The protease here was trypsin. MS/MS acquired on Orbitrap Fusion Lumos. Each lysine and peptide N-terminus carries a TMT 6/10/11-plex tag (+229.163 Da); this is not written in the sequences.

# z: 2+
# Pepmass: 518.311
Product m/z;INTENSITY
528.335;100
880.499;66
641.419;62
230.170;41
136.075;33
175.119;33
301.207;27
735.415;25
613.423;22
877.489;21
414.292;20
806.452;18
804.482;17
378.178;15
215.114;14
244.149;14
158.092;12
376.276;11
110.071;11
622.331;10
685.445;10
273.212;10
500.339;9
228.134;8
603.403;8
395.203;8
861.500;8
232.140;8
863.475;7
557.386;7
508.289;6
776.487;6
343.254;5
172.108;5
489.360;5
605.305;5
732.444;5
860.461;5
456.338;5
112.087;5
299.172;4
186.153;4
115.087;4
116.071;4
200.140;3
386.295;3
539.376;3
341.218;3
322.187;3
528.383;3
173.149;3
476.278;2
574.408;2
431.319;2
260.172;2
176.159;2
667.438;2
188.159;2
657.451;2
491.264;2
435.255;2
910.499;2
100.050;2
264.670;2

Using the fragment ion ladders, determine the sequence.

Precursor m/z 518.311 at 2+ works out to 1034.607 Da neutral mass.

y series, C-terminal end first, starting from the mass of water plus a proton (19.018):
y1 175.119: +156.101 = R
y2 232.140: +57.021 = G
y3 395.203: +163.063 = Y
y4 508.289: +113.086 = L/I
y5 622.331: +114.042 = N
y6 735.415: +113.084 = L/I
Subtract the last y ion from the whole peptide (MH+): 300.20 = A with the terminal +229.16

b ladder as read from the N-terminus, with a proton (1.007) as the base:
b1 301.207: +300.200 = A with the terminal +229.16
b2 414.292: +113.085 = L/I
b3 528.335: +114.043 = N
b4 641.419: +113.084 = L/I
b5 804.482: +163.063 = Y
b6 861.500: +57.018 = G
Spacing between the final b ion and MH+ minus water: 156.10 = R

Result: ALNIYGR, 1034.608 Da (calculated). The mass differences alone cannot distinguish L from I.

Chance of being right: 99%
Ions assigned:
112.087 → imm R-NH3
136.075 → imm Y
158.092 → y1-NH3
175.119 → y1
200.140 → internal-LN-CO
215.114 → y2-NH3
228.134 → internal-LN
230.170 → whole tag
232.140 → y2
273.212 → a1
301.207 → b1
341.218 → internal-LNI
378.178 → y3-NH3
386.295 → a2
395.203 → y3
414.292 → b2
491.264 → y4-NH3
500.339 → a3
508.289 → y4
528.335 → b3
605.305 → y5-NH3
613.423 → a4
622.331 → y5
641.419 → b4
735.415 → y6
776.487 → a5
804.482 → b5
861.500 → b6